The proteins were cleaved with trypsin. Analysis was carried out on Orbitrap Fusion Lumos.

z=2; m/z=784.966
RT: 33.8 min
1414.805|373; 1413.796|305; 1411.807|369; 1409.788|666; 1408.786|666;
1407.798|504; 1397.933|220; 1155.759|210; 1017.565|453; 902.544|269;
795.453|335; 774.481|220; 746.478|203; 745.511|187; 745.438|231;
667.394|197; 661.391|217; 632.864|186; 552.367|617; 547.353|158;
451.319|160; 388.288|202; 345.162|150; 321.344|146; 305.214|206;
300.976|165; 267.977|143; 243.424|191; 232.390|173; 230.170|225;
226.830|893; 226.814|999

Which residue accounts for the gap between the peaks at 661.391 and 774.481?
The spacing of 113.090 matches leucine or isoleucine (L/I), whose residue mass is 113.084.

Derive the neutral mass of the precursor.
Neutral mass: 1567.917 Da; formula: (m/z − 1.00728) × 2.

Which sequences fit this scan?
[+304.2071]-AERIAGDTK[+304.2071]
Confidence: very high

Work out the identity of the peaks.
305.21 (cleaved tag), 451.32 (y1), 552.37 (y2), 661.39 (b3), 667.39 (y3), 774.48 (b4), 795.45 (y5), 902.54 (b6), 1017.57 (b7)

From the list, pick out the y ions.
y1, y2, y3 and y5.